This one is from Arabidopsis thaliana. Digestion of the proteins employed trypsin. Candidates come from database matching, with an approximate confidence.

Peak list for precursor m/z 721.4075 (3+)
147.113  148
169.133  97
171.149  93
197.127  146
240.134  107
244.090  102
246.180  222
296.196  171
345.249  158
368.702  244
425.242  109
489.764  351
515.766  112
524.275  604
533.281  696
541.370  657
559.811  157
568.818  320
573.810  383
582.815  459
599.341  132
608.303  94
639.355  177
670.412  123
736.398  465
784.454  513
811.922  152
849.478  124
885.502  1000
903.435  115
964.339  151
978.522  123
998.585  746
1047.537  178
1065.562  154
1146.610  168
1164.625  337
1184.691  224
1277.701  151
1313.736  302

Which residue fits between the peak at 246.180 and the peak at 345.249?
The step is 99.069; valine (V) has residue mass 99.068 and matches it.

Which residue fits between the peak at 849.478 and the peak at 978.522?
The interval measures 129.044 and matches glutamate (E), residue mass 129.043.

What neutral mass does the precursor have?
Neutral mass: 2161.201 Da; formula: (m/z − 1.00728) × 3.

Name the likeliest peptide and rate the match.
{"KELLDHLESVLTNEPVVVK": "very high"}

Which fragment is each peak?
y(1) (147.113); int. PV-CO (169.133); int. PV (197.127); b(2)-H2O (240.134); int. NE (244.090); y(2) (246.180); int. PVV (296.196); y(3) (345.249); b(6)^2 (368.702); b(7)^2 (425.242); b(8)^2 (489.764); b(9)-H2O^2 (524.275); b(9)^2 (533.281); y(5) (541.370); b(10)-H2O^2 (573.810); b(10)^2 (582.815); b(5) (599.341); b(11)^2 (639.355); y(6) (670.412); b(6) (736.398); y(7) (784.454); b(7) (849.478); y(8) (885.502); b(8) (978.522); y(9) (998.585); b(9)-H2O (1047.537); b(9) (1065.562); b(10)-H2O (1146.610); b(10) (1164.625); y(11) (1184.691); b(11) (1277.701); y(12) (1313.736)

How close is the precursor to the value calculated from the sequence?
By calculation the m/z is 721.4071, which means an error of +0.6 ppm.